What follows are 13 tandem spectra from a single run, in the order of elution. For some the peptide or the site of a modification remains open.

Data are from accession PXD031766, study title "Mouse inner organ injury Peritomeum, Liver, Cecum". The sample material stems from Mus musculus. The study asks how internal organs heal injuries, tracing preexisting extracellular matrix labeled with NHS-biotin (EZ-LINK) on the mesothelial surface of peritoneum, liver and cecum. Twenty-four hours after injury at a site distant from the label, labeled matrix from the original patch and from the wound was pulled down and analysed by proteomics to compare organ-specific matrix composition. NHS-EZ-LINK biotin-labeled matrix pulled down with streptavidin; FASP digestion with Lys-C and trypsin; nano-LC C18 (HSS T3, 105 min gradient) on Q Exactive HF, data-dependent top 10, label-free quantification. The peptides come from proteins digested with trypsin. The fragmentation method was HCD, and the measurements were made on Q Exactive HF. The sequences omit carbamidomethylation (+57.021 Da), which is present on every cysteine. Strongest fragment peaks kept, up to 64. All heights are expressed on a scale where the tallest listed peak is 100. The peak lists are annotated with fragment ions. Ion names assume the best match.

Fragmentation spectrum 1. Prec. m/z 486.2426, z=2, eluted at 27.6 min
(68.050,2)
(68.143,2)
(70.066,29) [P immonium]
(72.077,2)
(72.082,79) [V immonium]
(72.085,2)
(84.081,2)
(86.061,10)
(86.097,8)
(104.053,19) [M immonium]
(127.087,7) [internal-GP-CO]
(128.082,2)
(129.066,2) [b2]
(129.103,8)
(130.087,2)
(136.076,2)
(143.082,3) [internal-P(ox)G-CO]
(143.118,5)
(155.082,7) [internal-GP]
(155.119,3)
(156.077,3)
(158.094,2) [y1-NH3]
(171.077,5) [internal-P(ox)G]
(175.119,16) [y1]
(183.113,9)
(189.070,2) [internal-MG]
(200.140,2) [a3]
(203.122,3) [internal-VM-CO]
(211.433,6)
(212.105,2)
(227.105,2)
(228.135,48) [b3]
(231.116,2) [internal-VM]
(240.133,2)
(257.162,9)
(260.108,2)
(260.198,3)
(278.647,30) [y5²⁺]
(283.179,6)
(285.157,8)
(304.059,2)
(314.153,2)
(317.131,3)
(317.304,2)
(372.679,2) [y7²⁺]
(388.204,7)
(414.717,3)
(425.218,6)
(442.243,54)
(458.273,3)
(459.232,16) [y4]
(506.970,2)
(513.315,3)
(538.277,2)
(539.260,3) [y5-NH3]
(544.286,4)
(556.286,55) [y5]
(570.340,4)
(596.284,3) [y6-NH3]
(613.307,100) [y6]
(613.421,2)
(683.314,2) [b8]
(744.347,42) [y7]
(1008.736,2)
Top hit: AGVMGPP(ox)GNR
Est. probability: 70%

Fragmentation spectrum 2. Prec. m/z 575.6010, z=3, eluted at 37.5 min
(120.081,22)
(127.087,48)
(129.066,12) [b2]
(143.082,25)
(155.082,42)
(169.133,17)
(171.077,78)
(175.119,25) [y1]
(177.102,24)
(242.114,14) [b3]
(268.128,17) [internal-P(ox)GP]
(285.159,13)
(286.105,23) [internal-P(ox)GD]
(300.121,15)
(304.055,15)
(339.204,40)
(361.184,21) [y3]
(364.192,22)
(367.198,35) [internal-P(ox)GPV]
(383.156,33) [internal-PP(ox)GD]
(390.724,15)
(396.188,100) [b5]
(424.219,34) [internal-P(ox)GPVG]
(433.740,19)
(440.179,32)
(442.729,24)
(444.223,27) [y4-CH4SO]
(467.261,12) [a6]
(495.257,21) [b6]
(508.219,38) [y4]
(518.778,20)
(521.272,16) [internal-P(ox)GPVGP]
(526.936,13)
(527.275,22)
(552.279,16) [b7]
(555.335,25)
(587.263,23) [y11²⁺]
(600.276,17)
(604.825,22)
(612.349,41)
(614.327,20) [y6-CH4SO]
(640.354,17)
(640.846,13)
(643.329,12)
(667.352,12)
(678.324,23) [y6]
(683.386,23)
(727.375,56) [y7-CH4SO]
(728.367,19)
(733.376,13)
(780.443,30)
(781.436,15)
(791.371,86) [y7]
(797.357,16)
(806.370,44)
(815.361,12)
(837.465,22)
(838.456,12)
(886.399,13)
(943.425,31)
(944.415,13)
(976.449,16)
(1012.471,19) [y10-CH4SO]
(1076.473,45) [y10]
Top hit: GAP(ox)GPVGPP(ox)GDP(ox)GLM(ox)GER
Est. probability: 55%

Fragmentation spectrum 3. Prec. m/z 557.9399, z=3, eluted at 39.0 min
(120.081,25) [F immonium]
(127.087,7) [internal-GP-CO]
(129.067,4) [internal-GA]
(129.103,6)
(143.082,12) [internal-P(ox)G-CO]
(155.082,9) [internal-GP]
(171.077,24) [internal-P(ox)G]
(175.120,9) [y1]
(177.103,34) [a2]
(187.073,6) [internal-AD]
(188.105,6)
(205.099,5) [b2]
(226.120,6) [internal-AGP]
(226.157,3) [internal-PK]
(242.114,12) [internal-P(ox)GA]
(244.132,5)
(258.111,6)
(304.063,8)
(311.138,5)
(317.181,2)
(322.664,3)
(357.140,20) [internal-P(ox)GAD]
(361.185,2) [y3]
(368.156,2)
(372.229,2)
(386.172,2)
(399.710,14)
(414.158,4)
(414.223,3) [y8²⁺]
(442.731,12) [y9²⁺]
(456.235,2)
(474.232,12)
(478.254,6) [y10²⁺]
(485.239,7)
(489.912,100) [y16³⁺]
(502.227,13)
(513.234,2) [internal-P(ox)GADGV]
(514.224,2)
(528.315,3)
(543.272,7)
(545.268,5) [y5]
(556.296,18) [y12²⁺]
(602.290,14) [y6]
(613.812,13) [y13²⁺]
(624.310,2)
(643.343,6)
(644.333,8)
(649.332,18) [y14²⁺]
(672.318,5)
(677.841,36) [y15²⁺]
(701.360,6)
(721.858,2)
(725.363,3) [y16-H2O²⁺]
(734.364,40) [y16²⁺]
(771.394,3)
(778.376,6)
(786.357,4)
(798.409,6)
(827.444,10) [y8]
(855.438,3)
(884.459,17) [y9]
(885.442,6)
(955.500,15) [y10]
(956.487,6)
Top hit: GFP(ox)GADGVAGPKGPSGER
Est. probability: 90%

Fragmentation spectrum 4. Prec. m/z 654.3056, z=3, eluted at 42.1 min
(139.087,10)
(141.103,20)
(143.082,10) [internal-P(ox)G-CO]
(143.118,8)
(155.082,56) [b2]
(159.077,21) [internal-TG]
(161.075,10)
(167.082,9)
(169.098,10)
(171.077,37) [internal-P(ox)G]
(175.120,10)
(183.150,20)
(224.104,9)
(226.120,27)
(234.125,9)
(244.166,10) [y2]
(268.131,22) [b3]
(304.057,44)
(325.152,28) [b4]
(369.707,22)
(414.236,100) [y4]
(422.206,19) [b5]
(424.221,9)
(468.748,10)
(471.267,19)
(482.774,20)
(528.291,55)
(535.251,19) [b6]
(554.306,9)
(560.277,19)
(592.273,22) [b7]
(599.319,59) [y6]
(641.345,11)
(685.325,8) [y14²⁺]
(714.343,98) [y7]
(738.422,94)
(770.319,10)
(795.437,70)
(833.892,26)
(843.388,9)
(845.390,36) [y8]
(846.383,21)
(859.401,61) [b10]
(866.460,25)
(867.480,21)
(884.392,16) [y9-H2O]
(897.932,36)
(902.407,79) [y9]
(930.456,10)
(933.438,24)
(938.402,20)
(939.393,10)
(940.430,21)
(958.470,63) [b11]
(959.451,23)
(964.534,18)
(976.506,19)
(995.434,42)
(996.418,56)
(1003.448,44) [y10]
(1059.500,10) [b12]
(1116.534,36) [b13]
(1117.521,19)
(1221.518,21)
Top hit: GPP(ox)GPP(ox)GPP(ox)GVTGMDGQP(ox)GPK
Est. probability: 65%

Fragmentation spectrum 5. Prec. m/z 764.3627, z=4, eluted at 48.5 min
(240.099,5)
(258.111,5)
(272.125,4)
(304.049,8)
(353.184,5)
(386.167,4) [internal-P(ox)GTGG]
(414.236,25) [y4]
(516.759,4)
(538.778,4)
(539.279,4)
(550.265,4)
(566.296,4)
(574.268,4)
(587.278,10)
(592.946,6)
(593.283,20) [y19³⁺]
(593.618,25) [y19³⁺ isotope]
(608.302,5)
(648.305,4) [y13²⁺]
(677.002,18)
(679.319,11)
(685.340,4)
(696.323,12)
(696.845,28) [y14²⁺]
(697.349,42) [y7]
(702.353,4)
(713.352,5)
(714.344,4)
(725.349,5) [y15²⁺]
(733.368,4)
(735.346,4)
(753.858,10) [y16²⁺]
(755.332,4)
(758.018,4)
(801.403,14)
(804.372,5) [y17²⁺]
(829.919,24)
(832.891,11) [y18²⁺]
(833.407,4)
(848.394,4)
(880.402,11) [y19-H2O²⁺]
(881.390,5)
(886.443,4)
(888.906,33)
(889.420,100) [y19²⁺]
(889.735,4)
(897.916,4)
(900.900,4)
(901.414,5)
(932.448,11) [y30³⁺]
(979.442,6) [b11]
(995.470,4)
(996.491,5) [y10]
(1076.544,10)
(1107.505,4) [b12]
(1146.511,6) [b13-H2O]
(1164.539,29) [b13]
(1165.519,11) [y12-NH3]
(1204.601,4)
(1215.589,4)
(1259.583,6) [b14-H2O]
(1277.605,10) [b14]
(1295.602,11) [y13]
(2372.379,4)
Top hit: GDSGPP(ox)GPQGLQGIP(ox)GTGGPP(ox)GENGKPGEP(ox)GPK
Est. probability: 25%

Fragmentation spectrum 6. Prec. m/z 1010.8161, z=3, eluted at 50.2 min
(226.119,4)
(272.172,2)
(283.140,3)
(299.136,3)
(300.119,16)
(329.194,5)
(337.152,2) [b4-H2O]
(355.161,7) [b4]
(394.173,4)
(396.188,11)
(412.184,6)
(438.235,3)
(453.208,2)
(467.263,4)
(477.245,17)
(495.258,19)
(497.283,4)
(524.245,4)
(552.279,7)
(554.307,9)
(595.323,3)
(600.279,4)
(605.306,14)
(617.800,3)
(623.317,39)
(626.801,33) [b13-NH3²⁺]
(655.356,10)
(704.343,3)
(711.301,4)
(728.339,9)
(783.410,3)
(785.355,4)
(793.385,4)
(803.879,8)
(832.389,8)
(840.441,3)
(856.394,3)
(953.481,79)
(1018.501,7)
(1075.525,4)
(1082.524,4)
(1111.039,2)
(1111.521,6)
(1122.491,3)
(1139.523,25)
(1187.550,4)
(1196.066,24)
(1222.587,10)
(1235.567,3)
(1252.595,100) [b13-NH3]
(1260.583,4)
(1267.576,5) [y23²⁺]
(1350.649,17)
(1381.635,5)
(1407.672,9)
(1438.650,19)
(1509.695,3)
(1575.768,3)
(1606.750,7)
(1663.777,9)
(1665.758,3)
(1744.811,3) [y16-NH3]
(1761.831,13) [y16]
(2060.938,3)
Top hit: PEAGAAGHRAHVDGGQRGPGGQQEPDWHR
Est. probability: 30%

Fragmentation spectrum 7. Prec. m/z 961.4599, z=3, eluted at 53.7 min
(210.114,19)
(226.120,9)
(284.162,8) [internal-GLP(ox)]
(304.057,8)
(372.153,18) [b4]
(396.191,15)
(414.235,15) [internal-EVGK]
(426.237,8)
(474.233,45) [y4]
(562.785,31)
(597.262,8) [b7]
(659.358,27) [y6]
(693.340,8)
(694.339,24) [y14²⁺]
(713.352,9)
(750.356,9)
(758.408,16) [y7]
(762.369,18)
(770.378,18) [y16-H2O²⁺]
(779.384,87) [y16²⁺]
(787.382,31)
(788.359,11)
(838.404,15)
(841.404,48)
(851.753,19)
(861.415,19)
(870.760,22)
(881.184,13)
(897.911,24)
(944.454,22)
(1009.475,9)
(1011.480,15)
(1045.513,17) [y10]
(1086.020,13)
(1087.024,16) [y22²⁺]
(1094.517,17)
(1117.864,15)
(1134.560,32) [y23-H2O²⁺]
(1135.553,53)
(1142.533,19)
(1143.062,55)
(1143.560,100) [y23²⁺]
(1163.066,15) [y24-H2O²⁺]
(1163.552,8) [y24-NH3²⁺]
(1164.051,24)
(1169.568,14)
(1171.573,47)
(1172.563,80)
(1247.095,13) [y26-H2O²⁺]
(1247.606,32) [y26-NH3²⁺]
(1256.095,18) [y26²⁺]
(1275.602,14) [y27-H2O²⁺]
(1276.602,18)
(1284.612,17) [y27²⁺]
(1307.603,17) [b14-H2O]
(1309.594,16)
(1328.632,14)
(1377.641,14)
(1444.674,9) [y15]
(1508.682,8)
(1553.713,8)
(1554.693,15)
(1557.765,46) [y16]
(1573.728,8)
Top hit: GEQGPAGP(ox)P(ox)GFQGLP(ox)GPSGTTGEVGKP(ox)GER
Est. probability: 20%
Other contenders: GEQGP(ox)AGPP(ox)GFQGLP(ox)GPSGTTGEVGKP(ox)GER 20%
Same sequence; the site is what is uncertain.

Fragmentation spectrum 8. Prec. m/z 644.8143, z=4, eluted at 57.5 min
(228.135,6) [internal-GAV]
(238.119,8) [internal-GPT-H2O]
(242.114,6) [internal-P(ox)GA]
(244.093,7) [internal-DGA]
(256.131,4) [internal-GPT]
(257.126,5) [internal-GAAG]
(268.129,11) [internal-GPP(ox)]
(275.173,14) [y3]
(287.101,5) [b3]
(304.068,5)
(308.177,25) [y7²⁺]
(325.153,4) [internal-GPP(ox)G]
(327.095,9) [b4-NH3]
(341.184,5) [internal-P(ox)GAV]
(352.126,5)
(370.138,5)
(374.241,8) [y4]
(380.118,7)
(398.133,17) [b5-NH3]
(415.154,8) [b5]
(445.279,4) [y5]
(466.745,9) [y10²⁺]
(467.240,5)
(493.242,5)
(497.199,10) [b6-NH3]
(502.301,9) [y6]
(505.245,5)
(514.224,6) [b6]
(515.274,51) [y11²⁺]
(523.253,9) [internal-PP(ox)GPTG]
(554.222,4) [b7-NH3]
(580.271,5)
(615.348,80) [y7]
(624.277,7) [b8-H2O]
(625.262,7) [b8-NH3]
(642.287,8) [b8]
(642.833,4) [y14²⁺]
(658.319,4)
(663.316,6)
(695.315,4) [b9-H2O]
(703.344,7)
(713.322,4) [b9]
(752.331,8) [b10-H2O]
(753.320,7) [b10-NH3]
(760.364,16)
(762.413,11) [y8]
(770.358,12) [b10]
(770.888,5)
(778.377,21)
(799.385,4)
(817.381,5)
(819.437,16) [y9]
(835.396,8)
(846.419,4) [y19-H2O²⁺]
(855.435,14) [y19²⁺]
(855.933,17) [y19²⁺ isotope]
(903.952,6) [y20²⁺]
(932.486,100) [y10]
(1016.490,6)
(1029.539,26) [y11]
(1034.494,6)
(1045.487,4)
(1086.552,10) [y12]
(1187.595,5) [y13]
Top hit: GNDGAVGAAGPP(ox)GPTGPTGPP(ox)GFP(ox)GAVGAK
Est. probability: 65%

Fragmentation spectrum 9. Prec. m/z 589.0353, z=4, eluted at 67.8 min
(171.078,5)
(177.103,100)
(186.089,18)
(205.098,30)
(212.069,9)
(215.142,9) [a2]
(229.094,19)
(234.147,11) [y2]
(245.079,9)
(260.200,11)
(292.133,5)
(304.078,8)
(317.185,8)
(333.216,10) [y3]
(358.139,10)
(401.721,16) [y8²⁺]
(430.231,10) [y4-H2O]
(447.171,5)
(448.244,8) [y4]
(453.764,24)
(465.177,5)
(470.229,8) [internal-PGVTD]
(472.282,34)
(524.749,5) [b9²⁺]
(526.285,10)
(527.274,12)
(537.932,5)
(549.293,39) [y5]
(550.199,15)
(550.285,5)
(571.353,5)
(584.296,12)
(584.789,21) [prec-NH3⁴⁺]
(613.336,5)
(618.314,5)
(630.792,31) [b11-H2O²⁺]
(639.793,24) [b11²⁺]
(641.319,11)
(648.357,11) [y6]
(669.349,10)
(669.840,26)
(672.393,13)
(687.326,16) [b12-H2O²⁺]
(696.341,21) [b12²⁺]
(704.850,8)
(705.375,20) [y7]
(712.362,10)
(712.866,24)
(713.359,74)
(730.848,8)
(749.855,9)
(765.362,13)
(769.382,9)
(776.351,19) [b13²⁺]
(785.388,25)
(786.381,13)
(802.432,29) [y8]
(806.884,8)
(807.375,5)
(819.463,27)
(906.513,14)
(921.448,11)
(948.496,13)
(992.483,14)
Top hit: LETLHDAMHETLCPGVTDVSK
Est. probability: 99%

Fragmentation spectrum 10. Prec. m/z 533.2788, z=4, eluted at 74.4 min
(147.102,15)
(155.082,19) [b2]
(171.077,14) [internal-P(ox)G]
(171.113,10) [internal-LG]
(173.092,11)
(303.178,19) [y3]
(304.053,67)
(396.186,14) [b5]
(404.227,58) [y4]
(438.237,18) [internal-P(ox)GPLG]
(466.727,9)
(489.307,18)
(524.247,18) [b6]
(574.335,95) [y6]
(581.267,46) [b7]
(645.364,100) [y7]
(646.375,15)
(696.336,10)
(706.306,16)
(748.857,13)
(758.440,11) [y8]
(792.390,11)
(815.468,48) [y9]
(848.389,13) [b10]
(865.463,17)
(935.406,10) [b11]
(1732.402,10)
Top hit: GPP(ox)GAQGPP(ox)GSP(ox)GPLGIAGLTGAR
Est. probability: 60%

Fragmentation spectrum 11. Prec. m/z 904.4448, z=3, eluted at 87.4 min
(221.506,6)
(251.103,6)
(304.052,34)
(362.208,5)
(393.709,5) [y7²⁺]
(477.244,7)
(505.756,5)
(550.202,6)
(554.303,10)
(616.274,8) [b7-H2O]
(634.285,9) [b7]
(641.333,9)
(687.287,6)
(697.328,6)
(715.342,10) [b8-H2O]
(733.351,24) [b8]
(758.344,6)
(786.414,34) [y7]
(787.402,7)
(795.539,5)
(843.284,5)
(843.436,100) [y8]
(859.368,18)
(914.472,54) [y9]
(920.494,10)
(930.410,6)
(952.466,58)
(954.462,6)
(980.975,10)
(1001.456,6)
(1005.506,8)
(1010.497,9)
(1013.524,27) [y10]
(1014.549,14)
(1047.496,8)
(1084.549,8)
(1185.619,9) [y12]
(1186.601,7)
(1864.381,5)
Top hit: SMATSGVVP(ox)GGGFMASATAVAGPEVQTGR via the M+2 peak
Est. probability: 80%
Other contenders: SMATSGVVPGGGFM(ox)ASATAVAGPEVQTGR via the M+2 peak 10%
Same sequence; the site is what is uncertain.

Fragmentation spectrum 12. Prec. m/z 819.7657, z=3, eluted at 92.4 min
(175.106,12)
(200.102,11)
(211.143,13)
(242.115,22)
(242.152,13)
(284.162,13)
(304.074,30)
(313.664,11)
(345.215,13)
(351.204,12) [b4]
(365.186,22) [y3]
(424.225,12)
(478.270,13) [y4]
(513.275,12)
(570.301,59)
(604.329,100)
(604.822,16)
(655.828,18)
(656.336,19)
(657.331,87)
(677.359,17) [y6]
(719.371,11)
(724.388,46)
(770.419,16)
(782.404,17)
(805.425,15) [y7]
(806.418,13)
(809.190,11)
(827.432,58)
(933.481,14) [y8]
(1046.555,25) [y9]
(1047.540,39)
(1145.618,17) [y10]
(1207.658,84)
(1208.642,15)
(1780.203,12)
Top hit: GPPVSFQQAQAQAVLQQAQLSMK via the M+2 peak
Est. probability: 90%

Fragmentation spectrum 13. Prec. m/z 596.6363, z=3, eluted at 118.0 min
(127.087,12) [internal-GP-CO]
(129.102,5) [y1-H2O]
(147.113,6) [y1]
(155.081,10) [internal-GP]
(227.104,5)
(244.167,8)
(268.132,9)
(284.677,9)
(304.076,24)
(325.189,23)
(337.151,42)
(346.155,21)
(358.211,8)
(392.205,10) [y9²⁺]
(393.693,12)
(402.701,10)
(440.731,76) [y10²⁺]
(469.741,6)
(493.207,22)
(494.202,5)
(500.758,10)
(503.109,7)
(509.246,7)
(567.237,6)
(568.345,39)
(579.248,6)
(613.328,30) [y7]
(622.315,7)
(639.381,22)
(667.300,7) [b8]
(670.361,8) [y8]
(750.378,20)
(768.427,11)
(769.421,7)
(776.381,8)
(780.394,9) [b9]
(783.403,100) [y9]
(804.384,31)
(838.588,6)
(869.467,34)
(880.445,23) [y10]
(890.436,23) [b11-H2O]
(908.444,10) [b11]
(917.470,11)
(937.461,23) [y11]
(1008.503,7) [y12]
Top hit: TGPP(ox)GPSGIAGPP(ox)GPP(ox)GAAGK
Est. probability: 30%